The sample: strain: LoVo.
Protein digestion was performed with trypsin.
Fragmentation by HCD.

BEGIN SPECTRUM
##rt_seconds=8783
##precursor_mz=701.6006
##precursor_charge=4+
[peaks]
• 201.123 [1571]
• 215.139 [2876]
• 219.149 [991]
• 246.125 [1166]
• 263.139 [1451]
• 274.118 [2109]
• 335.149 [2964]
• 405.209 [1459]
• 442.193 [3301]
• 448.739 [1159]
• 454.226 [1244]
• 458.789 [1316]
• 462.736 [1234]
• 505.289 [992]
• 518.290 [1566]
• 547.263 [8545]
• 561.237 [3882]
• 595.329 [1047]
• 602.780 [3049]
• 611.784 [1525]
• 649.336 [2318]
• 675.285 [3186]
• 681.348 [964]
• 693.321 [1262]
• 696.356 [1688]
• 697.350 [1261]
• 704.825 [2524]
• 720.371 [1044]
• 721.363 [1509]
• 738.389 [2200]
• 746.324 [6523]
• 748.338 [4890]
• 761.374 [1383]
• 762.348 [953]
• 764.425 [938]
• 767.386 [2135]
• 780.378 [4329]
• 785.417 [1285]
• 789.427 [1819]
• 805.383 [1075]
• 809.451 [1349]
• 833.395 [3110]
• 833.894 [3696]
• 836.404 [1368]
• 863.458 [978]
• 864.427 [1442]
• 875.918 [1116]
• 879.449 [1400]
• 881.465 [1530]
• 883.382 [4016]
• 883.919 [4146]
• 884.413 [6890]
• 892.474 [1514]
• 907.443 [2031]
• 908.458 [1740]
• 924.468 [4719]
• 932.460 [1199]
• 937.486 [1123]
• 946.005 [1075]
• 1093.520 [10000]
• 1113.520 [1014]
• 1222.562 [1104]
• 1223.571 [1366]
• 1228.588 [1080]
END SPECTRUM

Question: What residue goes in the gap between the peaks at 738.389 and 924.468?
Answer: A difference of 186.079 is observed; it matches tryptophan (W), residue mass 186.079.

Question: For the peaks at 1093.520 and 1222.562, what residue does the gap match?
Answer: Delta = 129.042; match: glutamate (E) (residue mass 129.043).

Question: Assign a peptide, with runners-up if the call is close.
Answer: [Carbamyl]-TLAGHSKWITGLSWEPLHANPEC[Carbamidomethyl]R, probability 98%

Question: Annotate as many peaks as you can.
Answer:
1093.520	y9+
547.263	y9++
884.413	y15++ isotope
746.324	y6+
748.338	y12++
924.468	b8+
883.919	y15++
883.382	y7+
833.894	y14++ isotope
442.193	y7++
675.285	y5+
833.395	y14++
602.780	y10-H2O++
335.149	y2+
215.139	int IT
704.825	y11++
738.389	b7+
274.118	int SW
907.443	b8-NH3+
201.123	int LS
611.784	y10++
721.363	b7-NH3+
1223.571	y10+ isotope
454.226	b8-NH3++
462.736	b8++
246.125	int SW-CO
1222.562	y10+
720.371	b7-H2O+

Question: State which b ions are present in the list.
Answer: b7 and b8.

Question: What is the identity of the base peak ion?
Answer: You are looking at y9+ at m/z 1093.520, which corresponds to the last 9 residues (PLHANPECR), charge 1+.